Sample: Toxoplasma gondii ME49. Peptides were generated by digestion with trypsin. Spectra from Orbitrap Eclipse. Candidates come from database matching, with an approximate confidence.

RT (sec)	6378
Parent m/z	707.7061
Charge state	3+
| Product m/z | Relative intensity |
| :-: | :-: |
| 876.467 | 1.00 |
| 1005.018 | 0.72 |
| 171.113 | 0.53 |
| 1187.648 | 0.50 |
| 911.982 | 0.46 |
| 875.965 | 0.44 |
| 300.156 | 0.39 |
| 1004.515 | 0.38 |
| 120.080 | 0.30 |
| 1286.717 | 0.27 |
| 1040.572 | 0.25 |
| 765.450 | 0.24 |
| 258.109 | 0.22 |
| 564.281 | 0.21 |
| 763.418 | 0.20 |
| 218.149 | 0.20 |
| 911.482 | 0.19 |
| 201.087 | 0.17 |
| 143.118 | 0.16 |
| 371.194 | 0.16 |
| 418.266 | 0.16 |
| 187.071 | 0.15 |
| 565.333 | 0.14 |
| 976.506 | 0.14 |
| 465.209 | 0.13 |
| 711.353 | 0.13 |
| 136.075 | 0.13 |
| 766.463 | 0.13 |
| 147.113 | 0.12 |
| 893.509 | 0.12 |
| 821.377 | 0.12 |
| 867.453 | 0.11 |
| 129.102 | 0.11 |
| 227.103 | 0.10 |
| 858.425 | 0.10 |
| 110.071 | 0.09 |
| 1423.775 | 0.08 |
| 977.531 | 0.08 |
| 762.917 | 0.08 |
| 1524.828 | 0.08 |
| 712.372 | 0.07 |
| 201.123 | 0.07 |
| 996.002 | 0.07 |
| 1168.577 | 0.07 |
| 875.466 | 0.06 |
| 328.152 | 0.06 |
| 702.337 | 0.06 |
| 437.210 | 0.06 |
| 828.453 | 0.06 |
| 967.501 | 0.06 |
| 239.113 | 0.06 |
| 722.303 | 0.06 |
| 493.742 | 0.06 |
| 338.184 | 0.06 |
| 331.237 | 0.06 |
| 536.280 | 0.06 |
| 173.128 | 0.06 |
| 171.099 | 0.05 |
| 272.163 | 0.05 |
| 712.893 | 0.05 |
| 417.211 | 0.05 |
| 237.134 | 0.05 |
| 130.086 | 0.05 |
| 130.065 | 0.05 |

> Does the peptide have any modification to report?
Modifications to report: none.

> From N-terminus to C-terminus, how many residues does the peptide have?
Peptide length = 19 residues.

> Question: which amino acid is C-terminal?
It is lysine (K).

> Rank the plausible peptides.
LGEAPETHVFFQSLFSLAK
Confidence in the match: 0.99
Next best: n/a

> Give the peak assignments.
1005.018 y18²⁺ isotope
171.113 b2
1187.648 y10
875.965 y15²⁺
300.156 b3
1004.515 y18²⁺
120.080 F immonium
1286.717 y11
1040.572 y9
765.450 y7
258.109 int. GEA
564.281 int. PETHV
218.149 y2
911.482 y16²⁺
201.087 int. EA
143.118 a2
371.194 b4
418.266 y4
187.071 int. GE
565.333 y5
465.209 int. PETH
147.113 y1
893.509 y8
867.453 y15-NH3²⁺
129.102 y1-H2O
227.103 int. PE
110.071 H immonium
1423.775 y12
762.917 y13²⁺
1524.828 y13
201.123 y2-NH3
996.002 y18-NH3²⁺
328.152 int. PET
967.501 y17-NH3²⁺
239.113 int. TH
338.184 int. THV
331.237 y3
272.163 a3
237.134 int. HV
130.086 y1-NH3